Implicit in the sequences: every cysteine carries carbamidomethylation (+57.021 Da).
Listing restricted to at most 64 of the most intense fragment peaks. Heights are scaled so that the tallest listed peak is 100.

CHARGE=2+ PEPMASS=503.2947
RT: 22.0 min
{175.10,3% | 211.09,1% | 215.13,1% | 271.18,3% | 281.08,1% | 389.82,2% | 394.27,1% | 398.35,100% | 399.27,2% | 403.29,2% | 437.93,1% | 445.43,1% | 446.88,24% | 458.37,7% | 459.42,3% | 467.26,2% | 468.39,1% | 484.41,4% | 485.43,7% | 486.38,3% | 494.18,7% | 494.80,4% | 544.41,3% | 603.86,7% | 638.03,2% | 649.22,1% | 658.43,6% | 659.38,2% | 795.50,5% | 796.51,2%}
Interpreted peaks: 658.43 = y6 | 795.50 = y7 | 398.35 = y7^2 | 446.88 = y8^2 | 659.38 = y6 isotope | 796.51 = y7 isotope
Match: IPHNVLNAK (prob. 99%)
Mods: none | Formula: C45H76N14O12 | Error: -1.9 ppm | Matched intensity: 67% | Cleavages seen: 3 of 8 | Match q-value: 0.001 | Species: Mycobacterium tuberculosis | Neutral mass: 1004.575 Da | Order taken from the database: N4-K9

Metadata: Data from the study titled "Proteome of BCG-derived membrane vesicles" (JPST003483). The sample was obtained from Mycobacterium tuberculosis variant bovis BCG. Digest: trypsin. Data were collected on LTQ Orbitrap Velos Pro. Fragment masses are of low resolution, good to about 0.5 m/z.